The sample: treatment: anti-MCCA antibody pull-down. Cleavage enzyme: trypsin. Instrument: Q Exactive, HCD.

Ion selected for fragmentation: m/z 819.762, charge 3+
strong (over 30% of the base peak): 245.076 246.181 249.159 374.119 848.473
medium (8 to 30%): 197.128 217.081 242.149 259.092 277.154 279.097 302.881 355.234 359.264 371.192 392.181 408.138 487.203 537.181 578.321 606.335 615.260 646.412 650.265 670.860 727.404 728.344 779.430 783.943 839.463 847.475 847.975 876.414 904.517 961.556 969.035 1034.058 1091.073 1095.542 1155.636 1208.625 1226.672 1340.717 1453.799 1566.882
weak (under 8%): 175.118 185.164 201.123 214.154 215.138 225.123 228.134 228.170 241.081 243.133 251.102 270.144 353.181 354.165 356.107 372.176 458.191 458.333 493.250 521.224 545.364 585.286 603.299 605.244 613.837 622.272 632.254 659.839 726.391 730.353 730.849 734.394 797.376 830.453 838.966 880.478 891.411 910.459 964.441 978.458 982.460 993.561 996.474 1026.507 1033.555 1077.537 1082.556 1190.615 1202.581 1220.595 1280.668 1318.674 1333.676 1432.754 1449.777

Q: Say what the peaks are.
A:
a2	249.159
DEE internal	374.119
y8	848.473
y2	246.181
DE internal	245.076
b3	392.181
y12	1340.717
y10	1155.636
DEEI internal	487.203
b2	277.154
y9	961.556
y13	1453.799
y15(2+)	847.975
IQ internal	242.149
y13(2+)	727.404
y14(2+)	783.943
y16(2+)	904.517
y15-NH3(2+)	839.463
YD internal	279.097
y19(2+)	1091.073
y3	359.264
y6	646.412
y11	1226.672
y12(2+)	670.860
YDEE internal	537.181
DT internal	217.081
b5	650.265
y17(2+)	969.035
EE internal	259.092
YDE internal	408.138
EIQ internal	371.192
y10(2+)	578.321
y14	1566.882
IQI internal	355.234
y18(2+) isotope	1034.058
b4	521.224
EIQ-H2O internal	353.181
EI internal	243.133
DEE-H2O internal	356.107
y11(2+)	613.837
a5	622.272
EI-CO internal	215.138
y5	545.364
EE-H2O internal	241.081
b7	891.411
y19-NH3(2+)	1082.556
EI-H2O internal	225.123
y15-H2O(2+)	838.966
IS internal	201.123
y2-H2O	228.170
EEI internal	372.176
LNAH(+57.02) internal	493.250
y18(2+)	1033.555
YD-CO internal	251.102
EEI-H2O internal	354.165
LN internal	228.134
b5-H2O	632.254
y4	458.333
IQ-CO internal	214.154
y8-H2O	830.453

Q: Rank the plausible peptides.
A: LYDEEIQILNAH(+57.02)ISDTSVIVK
Confidence: 90%

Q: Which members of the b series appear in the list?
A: b2, b3, b4, b5 and b7.